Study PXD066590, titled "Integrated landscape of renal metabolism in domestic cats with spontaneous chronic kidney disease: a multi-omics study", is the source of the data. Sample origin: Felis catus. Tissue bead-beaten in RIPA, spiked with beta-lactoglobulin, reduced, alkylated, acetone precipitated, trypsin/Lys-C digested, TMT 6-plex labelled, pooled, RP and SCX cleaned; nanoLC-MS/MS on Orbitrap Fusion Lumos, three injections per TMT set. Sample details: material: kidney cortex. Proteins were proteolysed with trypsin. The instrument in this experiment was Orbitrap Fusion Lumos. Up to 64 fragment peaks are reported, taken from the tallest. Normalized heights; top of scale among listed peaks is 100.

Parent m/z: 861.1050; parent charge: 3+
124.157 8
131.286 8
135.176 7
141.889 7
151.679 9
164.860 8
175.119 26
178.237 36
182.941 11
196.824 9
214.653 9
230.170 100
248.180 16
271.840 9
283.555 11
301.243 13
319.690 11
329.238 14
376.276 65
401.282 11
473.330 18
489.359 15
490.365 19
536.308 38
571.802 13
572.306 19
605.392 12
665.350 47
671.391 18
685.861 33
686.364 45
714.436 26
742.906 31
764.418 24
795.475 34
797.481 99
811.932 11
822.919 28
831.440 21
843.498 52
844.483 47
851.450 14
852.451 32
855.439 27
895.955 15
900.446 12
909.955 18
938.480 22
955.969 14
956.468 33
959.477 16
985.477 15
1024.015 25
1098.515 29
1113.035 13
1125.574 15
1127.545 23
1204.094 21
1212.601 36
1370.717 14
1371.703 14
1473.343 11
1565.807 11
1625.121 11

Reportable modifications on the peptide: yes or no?
Yep: a TMT 6/10/11-plex tag on the N-terminus, carbamidomethylation on C12, carbamidomethylation on C17 and a TMT 6/10/11-plex tag on K18.

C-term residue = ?
Residue: lysine (K).

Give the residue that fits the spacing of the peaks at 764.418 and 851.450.
The gap equals 87.032 and corresponds to serine (S), which has a residue mass of 87.032.

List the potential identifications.
[TMT6plex]-VLNDRGEEVELC[Carbamidomethyl]SSVEC[Carbamidomethyl]K[TMT6plex] - very strong

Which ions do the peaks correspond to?
230.170 whole tag; 301.243 a1+; 329.238 b1+; 376.276 y1+; 536.308 y2+; 571.802 b8++; 572.306 b8++ M+1; 665.350 y3+; 671.391 b4+; 685.861 b10++; 686.364 b10++ M+1; 764.418 y4+; 851.450 y5+; 855.439 precursor-NH3+++; 900.446 b14-H2O++; 938.480 y6+; 955.969 y14++; 1098.515 y7+; 1125.574 b8-NH3+; 1370.717 b10+

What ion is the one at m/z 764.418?
The peak at m/z 764.418 is y4+: the last 4 residues (VECK), charge 1+.

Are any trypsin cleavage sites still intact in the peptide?
1; cleavage was missed after R5.

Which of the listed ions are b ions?
b1, b4, b8 and b10.

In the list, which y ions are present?
y1, y2, y3, y4, y5, y6, y7 and y14.